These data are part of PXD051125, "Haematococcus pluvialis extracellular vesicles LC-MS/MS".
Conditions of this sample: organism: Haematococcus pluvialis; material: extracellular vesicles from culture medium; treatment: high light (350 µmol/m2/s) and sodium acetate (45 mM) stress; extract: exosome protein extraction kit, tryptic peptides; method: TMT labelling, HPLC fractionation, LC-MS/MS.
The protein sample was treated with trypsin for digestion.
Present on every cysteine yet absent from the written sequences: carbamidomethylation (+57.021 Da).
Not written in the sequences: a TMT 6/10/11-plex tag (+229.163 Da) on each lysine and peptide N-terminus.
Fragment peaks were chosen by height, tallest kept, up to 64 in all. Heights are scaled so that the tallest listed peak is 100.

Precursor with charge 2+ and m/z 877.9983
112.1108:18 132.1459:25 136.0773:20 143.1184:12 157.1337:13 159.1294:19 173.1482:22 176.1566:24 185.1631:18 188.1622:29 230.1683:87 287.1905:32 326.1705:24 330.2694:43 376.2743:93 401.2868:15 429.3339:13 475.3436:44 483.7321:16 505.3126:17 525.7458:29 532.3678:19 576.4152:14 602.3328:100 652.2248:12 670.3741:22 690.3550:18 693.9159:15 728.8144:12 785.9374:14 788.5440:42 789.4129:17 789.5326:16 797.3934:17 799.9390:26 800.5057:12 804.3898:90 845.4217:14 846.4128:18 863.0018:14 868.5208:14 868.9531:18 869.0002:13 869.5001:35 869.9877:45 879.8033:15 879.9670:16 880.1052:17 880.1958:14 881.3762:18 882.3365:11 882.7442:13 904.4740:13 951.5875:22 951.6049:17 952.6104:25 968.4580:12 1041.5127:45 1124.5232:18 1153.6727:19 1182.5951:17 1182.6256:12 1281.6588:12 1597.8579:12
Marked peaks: 376.27 (y1 +K); 475.34 (y2 +V); 788.54 (y5 +TLV); 951.60 (y6 +Y); 1153.67 (y8 +SD); 287.19 (b1 +G); 602.33 (b4 +ISD); 804.39 (b6 +SD); 869.00 (p-18(2+)); 136.08 (imm(Y)); 230.17 (intact tag)
Peptide matches:
#1 GISDSDYTLVVK | firm
Modified residues: only the fixed ones
Chemical formula: C73[13C]8H133N15[15N]2O25
Calculated monoisotopic mass: 1753.9868 Da
Precursor error: -2.7 ppm
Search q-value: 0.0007
Protein: Golgi apparatus protein 1 (HaLaN_27172, A0A6A0A7T4)
Residues: 264-275
Neutral mass: 1753.982 Da